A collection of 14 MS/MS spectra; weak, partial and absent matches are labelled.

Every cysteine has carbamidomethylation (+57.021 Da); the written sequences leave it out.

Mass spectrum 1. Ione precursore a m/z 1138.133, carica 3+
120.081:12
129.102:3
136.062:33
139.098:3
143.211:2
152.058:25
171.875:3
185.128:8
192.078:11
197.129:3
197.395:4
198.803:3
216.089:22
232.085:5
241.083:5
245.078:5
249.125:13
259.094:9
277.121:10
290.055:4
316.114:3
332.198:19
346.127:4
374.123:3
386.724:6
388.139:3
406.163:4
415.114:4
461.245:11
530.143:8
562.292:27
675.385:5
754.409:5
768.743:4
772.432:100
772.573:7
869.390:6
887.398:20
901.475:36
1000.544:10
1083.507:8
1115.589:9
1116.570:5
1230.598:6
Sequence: FEEESK(+8.01)EPVADEEEEDS(+79.97)DDDVEPITEFR(+10.01)
Estimated probability: 98%
Modifications: a heavy SILAC label on K6, phosphorylation on S17 and a heavy SILAC label on R28 | Protein: Methylosome subunit pICln (CLNS1A, P54105)
Interpreted peaks:
F immonium	120.081
y1	185.128
int PV	197.129
int EE-18	241.083
int DE	245.078
a2	249.125
int EE	259.094
b2	277.121
int ADE	316.114
y2	332.198
int EES	346.127
int DEE	374.123
y6^2+	386.724
int EEE	388.139
b3	406.163
y3	461.245
y4	562.292
y5	675.385
y6-18	754.409
y6	772.432
b7-18	869.390
b7	887.398
y7	901.475
y8	1000.544
b9	1083.507
y9	1115.589
y10	1230.598

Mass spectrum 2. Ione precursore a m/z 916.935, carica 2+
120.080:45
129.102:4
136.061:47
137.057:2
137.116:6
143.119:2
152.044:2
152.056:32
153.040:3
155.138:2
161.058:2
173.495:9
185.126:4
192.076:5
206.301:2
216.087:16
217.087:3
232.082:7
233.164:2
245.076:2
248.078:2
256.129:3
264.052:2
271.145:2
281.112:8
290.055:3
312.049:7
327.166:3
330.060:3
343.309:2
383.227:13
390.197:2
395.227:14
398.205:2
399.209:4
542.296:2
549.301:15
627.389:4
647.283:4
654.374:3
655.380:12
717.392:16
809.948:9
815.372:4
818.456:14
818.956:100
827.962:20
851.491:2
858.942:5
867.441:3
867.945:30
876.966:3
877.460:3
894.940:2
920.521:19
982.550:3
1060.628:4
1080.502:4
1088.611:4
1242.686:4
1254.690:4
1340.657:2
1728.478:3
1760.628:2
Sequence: R(+10.01)IDFIPVS(+79.97)PAPS(+79.97)PTR(+10.01)
Estimated probability: 98%
Modifications: a heavy SILAC label on R1, phosphorylation on S8, phosphorylation on S12 and a heavy SILAC label on R15 | Protein: PPP2R1A-PPP2R2A-interacting phosphatase regulator 1 (PABIR1, Q96E09)
Interpreted peaks:
F immonium	120.080
y1	185.126
y3	383.227
b3	395.227
b4	542.296
y5-98	549.301
a5	627.389
y5	647.283
b5	655.380
y7-98	717.392
y7	815.372
b7	851.491
prec-98^2+	867.945
b8-98	920.521
y10-98	1080.502
b10-98	1088.611
y12-98	1340.657

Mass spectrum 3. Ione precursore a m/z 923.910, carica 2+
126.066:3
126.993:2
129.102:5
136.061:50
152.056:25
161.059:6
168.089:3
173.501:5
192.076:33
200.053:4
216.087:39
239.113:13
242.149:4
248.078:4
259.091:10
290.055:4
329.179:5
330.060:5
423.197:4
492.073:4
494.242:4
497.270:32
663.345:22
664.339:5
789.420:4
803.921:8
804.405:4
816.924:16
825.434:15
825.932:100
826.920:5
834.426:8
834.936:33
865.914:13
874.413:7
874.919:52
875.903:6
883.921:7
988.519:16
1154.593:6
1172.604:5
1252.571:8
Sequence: no confident match

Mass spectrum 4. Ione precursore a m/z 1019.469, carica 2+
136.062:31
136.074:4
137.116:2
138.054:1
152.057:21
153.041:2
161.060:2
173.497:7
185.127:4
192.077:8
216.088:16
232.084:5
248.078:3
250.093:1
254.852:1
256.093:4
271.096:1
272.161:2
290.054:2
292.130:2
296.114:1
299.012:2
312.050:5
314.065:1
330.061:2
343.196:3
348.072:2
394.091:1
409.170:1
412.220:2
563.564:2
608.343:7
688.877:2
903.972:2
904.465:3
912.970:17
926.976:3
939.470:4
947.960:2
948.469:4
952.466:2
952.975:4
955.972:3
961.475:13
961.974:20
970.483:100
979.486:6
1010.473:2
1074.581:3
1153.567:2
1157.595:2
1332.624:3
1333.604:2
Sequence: unknown

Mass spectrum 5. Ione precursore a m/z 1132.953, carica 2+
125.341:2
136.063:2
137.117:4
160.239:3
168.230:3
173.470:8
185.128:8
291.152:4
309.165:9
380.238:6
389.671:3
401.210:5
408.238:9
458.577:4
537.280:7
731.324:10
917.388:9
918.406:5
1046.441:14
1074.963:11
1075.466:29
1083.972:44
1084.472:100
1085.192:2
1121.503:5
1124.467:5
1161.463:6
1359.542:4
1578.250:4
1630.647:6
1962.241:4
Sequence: no reliable match

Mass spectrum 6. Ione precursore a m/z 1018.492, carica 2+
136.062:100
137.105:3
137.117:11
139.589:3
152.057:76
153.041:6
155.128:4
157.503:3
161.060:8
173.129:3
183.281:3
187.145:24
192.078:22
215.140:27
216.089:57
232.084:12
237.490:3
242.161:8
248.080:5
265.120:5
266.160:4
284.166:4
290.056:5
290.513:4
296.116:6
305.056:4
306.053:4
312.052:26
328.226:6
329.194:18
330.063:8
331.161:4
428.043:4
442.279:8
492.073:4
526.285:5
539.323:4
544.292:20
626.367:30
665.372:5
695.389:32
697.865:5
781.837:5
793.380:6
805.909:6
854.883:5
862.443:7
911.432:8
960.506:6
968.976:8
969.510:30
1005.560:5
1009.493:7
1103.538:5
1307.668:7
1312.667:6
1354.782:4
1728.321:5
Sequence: TLLSESSSQSSK(+8.01)S(+79.97)PSLSSK(+8.01)
Estimated probability: 95%
Modifications: a heavy SILAC label on K12, phosphorylation on S13 and a heavy SILAC label on K19 | Protein: Ubiquitin carboxyl-terminal hydrolase 24 (USP24, Q9UPU5)
Interpreted peaks:
y1-18	137.117
y1	155.128
a2	187.145
b2	215.140
y2	242.161
b3	328.226
y3	329.194
y4	442.279
b5-18	526.285
y6	626.367
y7-98	695.389
y14-98^2+	697.865
y16-98^2+	805.909
y16^2+	854.883
y17-98^2+	862.443
y17^2+	911.432
prec-98^2+	969.510
y10-98	1005.560
prec-18^2+	1009.493
y10	1103.538
y13-98	1307.668
b13-98	1312.667

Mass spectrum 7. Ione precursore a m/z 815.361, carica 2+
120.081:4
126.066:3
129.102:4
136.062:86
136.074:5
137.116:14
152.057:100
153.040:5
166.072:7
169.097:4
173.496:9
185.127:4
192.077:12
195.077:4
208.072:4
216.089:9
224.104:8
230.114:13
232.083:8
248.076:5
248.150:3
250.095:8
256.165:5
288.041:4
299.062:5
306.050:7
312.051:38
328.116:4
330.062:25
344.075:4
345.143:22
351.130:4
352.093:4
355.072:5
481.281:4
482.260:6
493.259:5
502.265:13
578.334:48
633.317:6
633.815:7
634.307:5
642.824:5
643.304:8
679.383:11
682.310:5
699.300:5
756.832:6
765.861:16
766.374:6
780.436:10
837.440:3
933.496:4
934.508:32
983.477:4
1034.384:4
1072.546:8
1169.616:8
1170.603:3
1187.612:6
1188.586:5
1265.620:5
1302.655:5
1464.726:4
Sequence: TQDPSS(+79.97)PGTTPPQAR(+10.01)
Estimated probability: 95%
Modifications: phosphorylation on S6 and a heavy SILAC label on R15 | Protein: Chromatin assembly factor 1 subunit B (CHAF1B, Q13112)
Interpreted peaks:
y1	185.127
b2	230.114
y2	256.165
b3-17	328.116
b3	345.143
int PSS(+79.97)	352.093
y4	481.281
y10-98^2+	502.265
y5	578.334
y12-18^2+	634.307
y12^2+	643.304
y6	679.383
prec-98^2+	766.374
y7	780.436
y8	837.440
y9	934.508
b10-18	1034.384
y12-98	1187.612
y13-98	1302.655

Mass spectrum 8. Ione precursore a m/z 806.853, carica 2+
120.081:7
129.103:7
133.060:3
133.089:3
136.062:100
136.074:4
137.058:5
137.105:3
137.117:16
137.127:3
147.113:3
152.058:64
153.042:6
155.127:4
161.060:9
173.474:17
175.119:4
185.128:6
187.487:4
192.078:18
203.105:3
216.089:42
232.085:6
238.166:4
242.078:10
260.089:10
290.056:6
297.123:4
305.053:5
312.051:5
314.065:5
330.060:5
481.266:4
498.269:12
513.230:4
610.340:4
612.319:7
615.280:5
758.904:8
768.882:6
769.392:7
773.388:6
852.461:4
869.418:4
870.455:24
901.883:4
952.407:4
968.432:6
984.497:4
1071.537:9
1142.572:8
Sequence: DGSLASNPYS(+79.97)GDLTK(+8.01)
Estimated probability: 65%
Other possibilities: DGSLASNPYSGDLT(+79.97)K(+8.01) (prob. 30%)
Protein: Ubiquitin-associated protein 2-like (UBAP2L, Q14157)
Interpreted peaks (first sequence):
Y immonium	136.074
y1-18	137.117
y1	155.127
a3	232.085
y2-18	238.166
b3-18	242.078
b3	260.089
b6-18	513.230
y6-98	610.340
y7-98	773.388
y8-98	870.455
y8	968.432
y9-98	984.497
y10-98	1071.537
y11-98	1142.572

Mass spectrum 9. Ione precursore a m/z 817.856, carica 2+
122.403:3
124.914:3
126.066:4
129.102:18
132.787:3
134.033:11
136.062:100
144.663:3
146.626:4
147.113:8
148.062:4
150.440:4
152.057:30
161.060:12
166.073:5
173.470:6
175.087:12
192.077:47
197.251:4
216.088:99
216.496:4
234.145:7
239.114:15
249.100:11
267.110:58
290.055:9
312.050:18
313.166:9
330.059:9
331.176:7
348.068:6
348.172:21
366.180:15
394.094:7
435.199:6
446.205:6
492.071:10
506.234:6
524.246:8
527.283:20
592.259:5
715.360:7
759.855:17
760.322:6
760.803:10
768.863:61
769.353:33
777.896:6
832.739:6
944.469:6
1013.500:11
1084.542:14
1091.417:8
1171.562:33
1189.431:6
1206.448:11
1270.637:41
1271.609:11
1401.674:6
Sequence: HEVSAS(+79.97)TQSTPASSR(+10.01)
Estimated probability: 95%
Modifications: phosphorylation on S6 and a heavy SILAC label on R15 | Protein: Spectrin beta chain, non-erythrocytic 1 (SPTBN1, Q01082)
Interpreted peaks:
a2	239.114
b2-18	249.100
b2	267.110
b3-18	348.172
b3	366.180
b4-18	435.199
b5-18	506.234
b5	524.246
y5	527.283
y7	715.360
prec-98^2+	768.863
prec-98^2+ isotope	769.353
y9	944.469
y10-98	1013.500
y11-98	1084.542
b10-17	1091.417
y12-98	1171.562
y13-98	1270.637

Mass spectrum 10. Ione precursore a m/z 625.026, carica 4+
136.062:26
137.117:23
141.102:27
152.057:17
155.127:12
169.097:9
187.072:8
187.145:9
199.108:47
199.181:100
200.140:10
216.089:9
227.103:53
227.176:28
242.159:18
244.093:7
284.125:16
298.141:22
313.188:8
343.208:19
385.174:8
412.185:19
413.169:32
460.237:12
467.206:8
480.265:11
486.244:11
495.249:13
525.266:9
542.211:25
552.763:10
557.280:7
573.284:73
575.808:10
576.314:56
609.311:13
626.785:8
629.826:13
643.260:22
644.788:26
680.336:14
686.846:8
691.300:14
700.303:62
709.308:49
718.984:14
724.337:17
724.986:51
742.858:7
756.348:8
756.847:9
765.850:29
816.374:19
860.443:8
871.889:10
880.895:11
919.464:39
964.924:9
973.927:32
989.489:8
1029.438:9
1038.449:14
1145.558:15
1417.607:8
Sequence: LLPEGEETLES(+79.97)DDEK(+8.01)DEHTSK(+8.01)
Estimated probability: 99%
Modifications: phosphorylation on S11, a heavy SILAC label on K15 and a heavy SILAC label on K21 | Protein: UPF0690 protein C1orf52 (C1orf52, Q8N6N3)
Interpreted peaks:
y1-18	137.117
y1	155.127
a2	199.181
b2	227.176
y2	242.159
int PEG	284.125
y3	343.208
int PEGE	413.169
y4	480.265
y8-18^2+	486.244
y8^2+	495.249
int PEGEE	542.211
y9^2+	552.763
y5	609.311
int PEGEET	643.260
y11-98^2+	644.788
y12-98^2+	709.308
y6	724.337
y13-98^2+	765.850
y14-98^2+	816.374
y7	860.443
y15-98^2+	880.895
y17-98^2+	973.927
y8	989.489
y18-98^2+	1038.449
y12-98	1417.607

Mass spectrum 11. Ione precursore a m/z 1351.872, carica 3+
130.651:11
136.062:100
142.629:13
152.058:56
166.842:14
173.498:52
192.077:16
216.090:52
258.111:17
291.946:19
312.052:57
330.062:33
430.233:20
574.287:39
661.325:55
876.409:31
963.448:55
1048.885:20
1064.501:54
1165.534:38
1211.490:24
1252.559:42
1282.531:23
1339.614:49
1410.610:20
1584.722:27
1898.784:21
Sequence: no confident match

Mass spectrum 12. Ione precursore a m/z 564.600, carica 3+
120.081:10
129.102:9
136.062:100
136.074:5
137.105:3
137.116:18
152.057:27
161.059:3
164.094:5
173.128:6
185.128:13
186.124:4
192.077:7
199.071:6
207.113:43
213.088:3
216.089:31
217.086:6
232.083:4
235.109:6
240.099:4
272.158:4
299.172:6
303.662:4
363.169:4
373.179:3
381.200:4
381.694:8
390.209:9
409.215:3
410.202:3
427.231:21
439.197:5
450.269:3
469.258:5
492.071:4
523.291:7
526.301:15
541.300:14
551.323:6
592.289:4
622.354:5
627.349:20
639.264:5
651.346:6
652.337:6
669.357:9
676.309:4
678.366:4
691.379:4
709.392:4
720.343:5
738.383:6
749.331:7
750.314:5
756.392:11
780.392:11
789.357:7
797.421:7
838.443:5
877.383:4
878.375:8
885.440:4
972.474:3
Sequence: TR(+10.01)LS(+79.97)TASEETVQNR(+10.01)
Estimated probability: 70%
Other possibilities: T(+79.97)R(+10.01)LSTASEETVQNR(+10.01) (prob. 15%); TR(+10.01)LST(+79.97)ASEETVQNR(+10.01) (prob. 10%)
Protein: WD repeat-containing protein 62 (WDR62, O43379)
Interpreted peaks (first sequence):
y1	185.128
y2	299.172
y3-18	409.215
y3-17	410.202
y3	427.231
b4-98	450.269
y4	526.301
b5-98	551.323
b6-98	622.354
y5	627.349
b7-98	709.392
y6-18	738.383
y6	756.392
b7-18	789.357
y7	885.440
y8	972.474

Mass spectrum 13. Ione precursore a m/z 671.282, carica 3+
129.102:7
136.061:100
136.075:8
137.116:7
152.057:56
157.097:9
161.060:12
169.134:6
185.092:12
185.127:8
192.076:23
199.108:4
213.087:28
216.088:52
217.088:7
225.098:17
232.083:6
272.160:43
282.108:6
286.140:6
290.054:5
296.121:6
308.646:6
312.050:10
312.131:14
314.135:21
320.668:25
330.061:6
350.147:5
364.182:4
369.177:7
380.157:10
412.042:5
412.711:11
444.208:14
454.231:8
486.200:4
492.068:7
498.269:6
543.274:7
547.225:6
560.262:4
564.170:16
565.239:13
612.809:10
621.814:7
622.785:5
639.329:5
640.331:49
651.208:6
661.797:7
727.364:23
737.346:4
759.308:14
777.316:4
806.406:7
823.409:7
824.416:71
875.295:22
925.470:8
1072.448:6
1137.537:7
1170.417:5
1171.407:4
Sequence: SHSPSS(+79.97)PDPDTPSPVGDSR(+10.01)
Estimated probability: 70%
Other possibilities: SHSPS(+79.97)SPDPDTPSPVGDSR(+10.01) (prob. 25%)
Protein: Stromal interaction molecule 1 (STIM1, Q13586)
Interpreted peaks (first sequence):
int VG-28	129.102
int VG	157.097
y3-18^2+	185.092
y1	185.127
int TP	199.108
int PD	213.087
b2	225.098
y2	272.160
int TPS	286.140
int PDT-18	296.121
b3	312.131
int PDT	314.135
y6^2+	320.668
y7^2+	364.182
y3-18	369.177
y8^2+	412.711
y4	444.208
y9-18^2+	454.231
y5	543.274
int PSS(+79.97)PD	564.170
b6-98	565.239
y6	640.331
y7	727.364
b8-98	777.316
y8-18	806.406
y8	824.416
b8	875.295
y9	925.470
y11	1137.537
b11-18	1170.417
b11-18 isotope	1171.407

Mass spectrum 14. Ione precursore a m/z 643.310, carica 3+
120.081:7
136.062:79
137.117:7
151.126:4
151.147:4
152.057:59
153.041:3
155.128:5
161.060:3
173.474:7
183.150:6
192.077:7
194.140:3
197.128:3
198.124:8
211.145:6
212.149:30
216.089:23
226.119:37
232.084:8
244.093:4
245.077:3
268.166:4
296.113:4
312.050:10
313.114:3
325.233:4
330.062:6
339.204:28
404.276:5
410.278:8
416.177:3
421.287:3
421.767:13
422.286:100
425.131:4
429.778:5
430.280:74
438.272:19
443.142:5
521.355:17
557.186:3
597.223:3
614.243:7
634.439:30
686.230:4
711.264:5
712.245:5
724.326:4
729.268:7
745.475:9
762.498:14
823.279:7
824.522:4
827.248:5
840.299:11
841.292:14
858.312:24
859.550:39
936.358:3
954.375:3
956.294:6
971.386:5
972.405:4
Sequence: ATNES(+79.97)EDEIPQLVPIGK(+8.01)
Estimated probability: 95%
Modifications: phosphorylation on S5 and a heavy SILAC label on K17 | Protein: Ribosomal L1 domain-containing protein 1 (RSL1D1, O76021)
Interpreted peaks:
y1-18	137.117
y1	155.128
int IP-28	183.150
y2-18	194.140
int VP	197.128
int PQ-28	198.124
int IP	211.145
y2	212.149
int PQ	226.119
int NE	244.093
int ED	245.077
int PIG	268.166
y3	325.233
int IPQ	339.204
y4-18	404.276
b4	416.177
y8-17^2+	421.767
y4	422.286
y8^2+	430.280
int PQLV	438.272
y5	521.355
b6-98	614.243
y6	634.439
b7-98	729.268
y7-17	745.475
y7	762.498
b7	827.248
b8-98	858.312
y8	859.550
b8	956.294

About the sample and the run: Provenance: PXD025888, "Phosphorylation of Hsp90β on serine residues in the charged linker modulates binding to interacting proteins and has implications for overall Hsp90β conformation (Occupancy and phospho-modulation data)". The analysed material came from Homo sapiens. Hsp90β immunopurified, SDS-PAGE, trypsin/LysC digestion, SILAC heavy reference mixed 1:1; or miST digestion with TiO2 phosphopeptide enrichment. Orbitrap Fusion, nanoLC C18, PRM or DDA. The measurements were made on Orbitrap Fusion.